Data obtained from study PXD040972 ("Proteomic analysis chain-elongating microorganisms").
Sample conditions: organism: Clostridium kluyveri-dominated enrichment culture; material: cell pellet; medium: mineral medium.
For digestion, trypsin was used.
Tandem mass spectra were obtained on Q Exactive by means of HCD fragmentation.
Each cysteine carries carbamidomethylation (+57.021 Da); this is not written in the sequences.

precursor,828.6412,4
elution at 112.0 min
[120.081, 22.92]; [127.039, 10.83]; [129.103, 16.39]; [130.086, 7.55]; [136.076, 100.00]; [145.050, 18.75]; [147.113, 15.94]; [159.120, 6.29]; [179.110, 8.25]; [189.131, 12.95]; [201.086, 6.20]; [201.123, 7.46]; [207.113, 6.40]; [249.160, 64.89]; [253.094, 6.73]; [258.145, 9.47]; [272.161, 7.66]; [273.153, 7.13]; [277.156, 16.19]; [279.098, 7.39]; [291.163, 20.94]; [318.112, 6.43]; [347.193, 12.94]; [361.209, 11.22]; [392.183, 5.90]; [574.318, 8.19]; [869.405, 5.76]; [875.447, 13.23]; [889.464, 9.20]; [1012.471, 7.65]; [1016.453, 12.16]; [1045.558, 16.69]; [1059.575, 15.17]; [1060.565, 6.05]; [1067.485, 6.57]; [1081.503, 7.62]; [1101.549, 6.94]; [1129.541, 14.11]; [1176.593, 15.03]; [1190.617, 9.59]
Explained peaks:
120.081 immonium F
129.103 y1-H2O
130.086 y1-NH3
136.076 immonium Y
147.113 y1
201.086 int AE
249.160 a2
253.094 int HD
258.145 y2-H2O
272.161 int GIT
277.156 b2
279.098 int YD
318.112 int DAM
347.193 y3
392.183 b3
574.318 y5
875.447 y8
1012.471 y27+++
1016.453 b9
1045.558 y10
1101.549 a10
1129.541 b10
Top candidate: IYDAMLHDGLIDSFNNYHM[+15.9949]GITAENIAEK
Reliability: 70%
Not ruled out: IYDAMLHDGLIDSFNNYH[+15.9949]MGITAENIAEK, probability 10%; IYDAM[+15.9949]LHDGLIDSFNNYHMGITAENIAEK, probability 10%
Precursor neutral mass: 3310.536 Da